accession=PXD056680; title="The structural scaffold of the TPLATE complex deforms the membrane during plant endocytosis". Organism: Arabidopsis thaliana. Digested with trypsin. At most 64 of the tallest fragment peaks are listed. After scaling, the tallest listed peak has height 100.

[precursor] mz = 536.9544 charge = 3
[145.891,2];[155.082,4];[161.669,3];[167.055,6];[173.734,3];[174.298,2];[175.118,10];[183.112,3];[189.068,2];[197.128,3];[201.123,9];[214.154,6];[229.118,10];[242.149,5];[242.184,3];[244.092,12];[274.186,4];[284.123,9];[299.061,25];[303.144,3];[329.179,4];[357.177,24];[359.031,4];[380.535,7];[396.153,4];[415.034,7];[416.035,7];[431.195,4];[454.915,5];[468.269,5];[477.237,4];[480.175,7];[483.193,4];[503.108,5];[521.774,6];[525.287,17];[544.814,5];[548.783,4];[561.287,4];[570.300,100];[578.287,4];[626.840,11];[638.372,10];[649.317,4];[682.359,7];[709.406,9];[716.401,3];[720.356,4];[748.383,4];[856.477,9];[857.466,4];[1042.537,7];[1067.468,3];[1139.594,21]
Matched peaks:
- 175.118: y1
- 274.186: y2
- 468.269: y3
- 525.287: y4
- 638.372: y5
- 709.406: y6
- 856.477: y7
- 1042.537: y9
- 521.774: y9^2
- 1139.594: y10
- 570.300: y10^2
- 626.840: y11^2
- 748.383: y13^2
- 229.118: b2
- 357.177: b3
- 682.359: y12-17^2
- 201.123: a2
- 329.179: a3
- 155.082: internal-PG
- 214.154: internal-QL-28
- 242.149: internal-QL
- 244.092: internal-DQ
- 284.123: internal-PGE
- 431.195: internal-PGEF
Peptide candidates:
- LDQLPGEFAIGH(+57.02)VR, 90%
Molecular formula: C72H113N21O21 | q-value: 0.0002